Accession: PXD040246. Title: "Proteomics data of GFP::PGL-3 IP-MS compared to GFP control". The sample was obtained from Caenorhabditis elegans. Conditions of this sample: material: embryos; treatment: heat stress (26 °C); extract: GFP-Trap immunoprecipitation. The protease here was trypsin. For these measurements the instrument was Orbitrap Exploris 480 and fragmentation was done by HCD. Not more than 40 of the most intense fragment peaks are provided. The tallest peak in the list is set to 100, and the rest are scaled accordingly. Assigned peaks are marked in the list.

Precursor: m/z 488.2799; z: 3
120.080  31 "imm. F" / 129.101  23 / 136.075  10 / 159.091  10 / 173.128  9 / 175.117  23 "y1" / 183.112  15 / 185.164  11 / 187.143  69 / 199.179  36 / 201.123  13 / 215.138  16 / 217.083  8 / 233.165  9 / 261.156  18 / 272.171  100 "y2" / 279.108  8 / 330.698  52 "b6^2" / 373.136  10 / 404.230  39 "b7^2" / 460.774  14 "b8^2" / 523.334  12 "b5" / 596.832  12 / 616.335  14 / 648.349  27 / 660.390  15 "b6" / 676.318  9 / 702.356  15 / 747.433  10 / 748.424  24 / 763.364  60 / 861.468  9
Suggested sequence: RIVPGHFLVGDPR (secure, 99%)
Modifications: none; Molecular formula: C67H107N21O16; Theoretical neutral mass: 1461.8205 Da; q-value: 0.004; Taxon: Caenorhabditis elegans; Measured neutral mass: 1461.818 Da; Residues whose order the peaks leave open: R1-G5, V9-D11